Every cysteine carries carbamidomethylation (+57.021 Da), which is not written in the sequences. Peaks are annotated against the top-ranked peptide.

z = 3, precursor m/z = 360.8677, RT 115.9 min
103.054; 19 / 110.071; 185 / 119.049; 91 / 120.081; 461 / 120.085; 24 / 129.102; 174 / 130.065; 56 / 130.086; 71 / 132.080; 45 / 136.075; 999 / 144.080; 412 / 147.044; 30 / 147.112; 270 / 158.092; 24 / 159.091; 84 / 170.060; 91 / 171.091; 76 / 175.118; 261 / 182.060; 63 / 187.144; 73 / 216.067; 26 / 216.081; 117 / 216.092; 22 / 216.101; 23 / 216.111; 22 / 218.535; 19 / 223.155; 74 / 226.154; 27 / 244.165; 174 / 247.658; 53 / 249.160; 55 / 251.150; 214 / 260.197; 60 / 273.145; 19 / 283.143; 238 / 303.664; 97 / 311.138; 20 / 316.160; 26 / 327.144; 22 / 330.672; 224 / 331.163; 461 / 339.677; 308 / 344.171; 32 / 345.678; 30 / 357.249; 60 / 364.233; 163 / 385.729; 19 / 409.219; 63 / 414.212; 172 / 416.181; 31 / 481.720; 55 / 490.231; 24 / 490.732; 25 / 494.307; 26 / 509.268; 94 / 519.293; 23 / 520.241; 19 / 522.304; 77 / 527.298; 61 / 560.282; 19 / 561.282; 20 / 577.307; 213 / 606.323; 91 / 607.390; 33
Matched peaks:
110.07	imm. H
120.08	imm. F
129.10	y(1)-H2O
130.09	y(1)-NH3
136.08	imm. Y
147.11	y(1)
226.15	y(2)-H2O
244.17	y(2)
247.66	y(4)²⁺
283.14	a(2)
311.14	b(2)
357.25	y(3)
364.23	internal LHI
385.73	y(6)²⁺
414.21	internal YLH
494.31	y(4)
527.30	internal YLHI
561.28	internal FYLH
607.39	y(5)
Peptide call: YFYLHIPK - very strong, 99%
PTMs: none
Calculated monoisotopic mass: 1079.5804 Da
Share of listed intensity explained: 45%
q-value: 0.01
Order not shown by the fragments: Y1-F2

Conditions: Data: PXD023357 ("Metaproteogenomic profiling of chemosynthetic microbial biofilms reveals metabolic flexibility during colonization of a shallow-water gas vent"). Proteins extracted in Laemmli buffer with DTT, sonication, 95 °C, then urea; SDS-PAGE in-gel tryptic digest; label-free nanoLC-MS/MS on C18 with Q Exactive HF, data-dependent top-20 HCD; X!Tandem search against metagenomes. Experimental condition: organism: microbial mat metagenome (Epsilon- and Gammaproteobacteria); material: filamentous microbial biofilm; setting: shallow-water marine gas vent, about 3 m depth; extract: total protein, Laemmli buffer and urea, in-gel trypsin digest; method: label-free nanoLC-MS/MS, C18, Q Exactive HF, data-dependent acquisition. Proteolysis: trypsin.